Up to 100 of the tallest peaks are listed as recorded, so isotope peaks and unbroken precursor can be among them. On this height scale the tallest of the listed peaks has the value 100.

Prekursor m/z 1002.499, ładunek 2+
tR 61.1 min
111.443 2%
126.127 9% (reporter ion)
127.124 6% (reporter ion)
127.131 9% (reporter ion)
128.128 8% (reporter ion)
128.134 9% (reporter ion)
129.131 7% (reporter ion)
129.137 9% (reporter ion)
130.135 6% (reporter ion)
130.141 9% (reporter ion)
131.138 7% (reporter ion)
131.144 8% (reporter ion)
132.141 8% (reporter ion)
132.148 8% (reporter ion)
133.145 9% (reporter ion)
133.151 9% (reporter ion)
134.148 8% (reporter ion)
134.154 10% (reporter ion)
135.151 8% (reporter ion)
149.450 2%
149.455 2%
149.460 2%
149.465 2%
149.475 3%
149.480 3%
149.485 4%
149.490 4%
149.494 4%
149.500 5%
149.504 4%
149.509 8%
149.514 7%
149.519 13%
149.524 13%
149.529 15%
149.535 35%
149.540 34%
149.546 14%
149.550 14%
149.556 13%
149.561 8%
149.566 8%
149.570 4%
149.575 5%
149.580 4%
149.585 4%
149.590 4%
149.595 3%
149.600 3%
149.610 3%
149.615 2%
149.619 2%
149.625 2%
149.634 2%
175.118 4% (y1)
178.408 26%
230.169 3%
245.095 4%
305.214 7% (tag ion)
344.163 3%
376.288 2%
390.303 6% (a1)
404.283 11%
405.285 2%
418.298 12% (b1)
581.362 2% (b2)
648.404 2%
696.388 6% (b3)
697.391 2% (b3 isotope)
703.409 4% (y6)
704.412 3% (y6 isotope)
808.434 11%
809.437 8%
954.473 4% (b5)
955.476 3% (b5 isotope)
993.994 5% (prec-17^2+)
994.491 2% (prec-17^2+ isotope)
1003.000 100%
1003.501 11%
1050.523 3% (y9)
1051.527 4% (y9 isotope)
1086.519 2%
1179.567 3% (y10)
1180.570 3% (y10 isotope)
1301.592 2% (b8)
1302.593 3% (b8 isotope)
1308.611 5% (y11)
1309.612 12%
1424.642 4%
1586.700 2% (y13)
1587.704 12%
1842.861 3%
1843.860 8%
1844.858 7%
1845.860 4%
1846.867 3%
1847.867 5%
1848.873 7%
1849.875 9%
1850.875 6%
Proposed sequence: [TMTpro]-IYDEEMSELSNLTR
Probability correct: 90%
Formula: C79[13C]7H139N19[15N]2O31S
Theoretical neutral mass: 2002.9842 Da
Intensity explained: 31%
Cleavages seen: 7 of 13
Protein match: LON peptidase N-terminal domain and RING finger protein 2 (LONRF2, Q1L5Z9)
Protein positions: 523-536
Species: Homo sapiens
Measured neutral mass: 2002.983 Da

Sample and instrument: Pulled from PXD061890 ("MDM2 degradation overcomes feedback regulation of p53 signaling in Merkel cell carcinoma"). Sampled organism(s): Homo sapiens. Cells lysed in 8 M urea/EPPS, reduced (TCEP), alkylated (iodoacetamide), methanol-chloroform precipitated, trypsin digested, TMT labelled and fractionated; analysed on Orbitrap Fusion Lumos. The protease used was trypsin. Fragmentation: HCD; instrument: Orbitrap Fusion Lumos.